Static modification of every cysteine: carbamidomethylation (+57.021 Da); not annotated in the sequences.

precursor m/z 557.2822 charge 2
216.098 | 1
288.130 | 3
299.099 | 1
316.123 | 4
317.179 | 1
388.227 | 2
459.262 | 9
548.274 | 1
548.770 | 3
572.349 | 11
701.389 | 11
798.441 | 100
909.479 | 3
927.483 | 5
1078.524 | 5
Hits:
  WEPEIAAAAR | high, 99%
PTMs: none | Molecular formula: C50H76N14O15 | Calculated monoisotopic mass: 1112.5615 Da | Mass error: -10.4 ppm | Cleavages seen: 6 of 9 | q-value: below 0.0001 | From protein: 4Fe-4S ferredoxin-type domain-containing protein (PDIGIT_LOCUS8052, A0A9W4UH92) | Position in protein: 215-224 | Species: Periconia digitata | Residues the ladder does not order: A7-R10
Assigned peaks:
288.130: a2
316.123: b2
388.227: y4
459.262: y5
548.274: precursor-H2O++
548.770: precursor-NH3++
572.349: y6
701.389: y7
798.441: y8
909.479: y9-H2O
927.483: y9

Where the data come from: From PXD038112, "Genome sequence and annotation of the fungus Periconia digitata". The sample was prepared from Periconia digitata. Digestion protease: trypsin. The mass spectrometer used for acquisition was timsTOF Pro.